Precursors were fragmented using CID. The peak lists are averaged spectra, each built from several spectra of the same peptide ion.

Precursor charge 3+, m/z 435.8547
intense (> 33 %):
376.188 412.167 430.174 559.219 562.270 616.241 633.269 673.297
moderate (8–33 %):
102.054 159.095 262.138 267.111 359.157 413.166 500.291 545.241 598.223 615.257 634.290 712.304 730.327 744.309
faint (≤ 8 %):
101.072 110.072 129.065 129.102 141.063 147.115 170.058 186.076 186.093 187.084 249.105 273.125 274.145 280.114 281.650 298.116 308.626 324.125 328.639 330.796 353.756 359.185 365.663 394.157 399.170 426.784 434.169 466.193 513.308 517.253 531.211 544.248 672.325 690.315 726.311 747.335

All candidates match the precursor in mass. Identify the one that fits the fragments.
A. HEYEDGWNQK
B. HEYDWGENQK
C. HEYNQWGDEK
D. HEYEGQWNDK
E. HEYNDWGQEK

HEYEGQWNDK, listed as D. Number of matched b and y ions: 6 for A, 3 for B, 4 for C, 13 for D and 3 for E.

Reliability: 0.99
Ion assignments:
101.072 → immonium Q
102.054 → immonium E
110.072 → immonium H
129.102 → y1-18
147.115 → y1
159.095 → immonium W
186.093 → internal GQ
249.105 → b2-18
262.138 → y2
267.111 → b2
273.125 → y4-17^2+
280.114 → b4^2+
308.626 → b5^2+
359.157 → y3-17
365.663 → y6-17^2+
376.188 → y3
412.167 → b3-18
413.166 → b3-18 isotope
430.174 → b3
544.248 → y4-18
545.241 → y4-17
559.219 → b4
562.270 → y4
598.223 → b5-18
616.241 → b5
672.325 → y5-18
673.297 → y5-17
690.315 → y5
726.311 → b6-18
730.327 → y6-17
744.309 → b6
747.335 → y6